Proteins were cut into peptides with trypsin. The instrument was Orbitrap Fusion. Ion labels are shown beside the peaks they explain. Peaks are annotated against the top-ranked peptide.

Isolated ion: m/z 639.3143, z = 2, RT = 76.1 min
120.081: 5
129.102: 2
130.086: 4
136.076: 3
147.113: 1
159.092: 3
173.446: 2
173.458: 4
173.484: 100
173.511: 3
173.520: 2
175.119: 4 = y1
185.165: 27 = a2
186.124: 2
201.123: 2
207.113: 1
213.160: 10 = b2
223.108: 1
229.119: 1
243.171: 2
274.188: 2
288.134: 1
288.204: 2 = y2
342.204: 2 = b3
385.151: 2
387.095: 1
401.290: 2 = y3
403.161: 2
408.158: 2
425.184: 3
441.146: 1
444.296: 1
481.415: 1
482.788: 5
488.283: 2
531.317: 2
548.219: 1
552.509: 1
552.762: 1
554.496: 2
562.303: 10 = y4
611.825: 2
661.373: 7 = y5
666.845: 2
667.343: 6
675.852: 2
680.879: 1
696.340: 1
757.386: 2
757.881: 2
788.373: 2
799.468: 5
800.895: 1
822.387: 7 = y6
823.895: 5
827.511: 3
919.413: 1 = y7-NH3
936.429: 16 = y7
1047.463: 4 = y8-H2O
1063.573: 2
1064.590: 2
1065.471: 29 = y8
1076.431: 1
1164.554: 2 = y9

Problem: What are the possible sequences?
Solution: LVENC(cm)VC(cm)LLR [very high, 99%]

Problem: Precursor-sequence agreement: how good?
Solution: m/z (calc) = 639.3150; error = -1.2 ppm.

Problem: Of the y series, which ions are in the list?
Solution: y1, y2, y3, y4, y5, y6, y7, y8 and y9.

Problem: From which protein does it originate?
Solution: Catenin delta 1 (CTNND1, A0A5G2QJC4), residues 513 to 522 (shared; other genes: 10).

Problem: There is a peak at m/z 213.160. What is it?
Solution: m/z 213.160 is due to b2, that is, the first 2 residues (LV), charge 1+.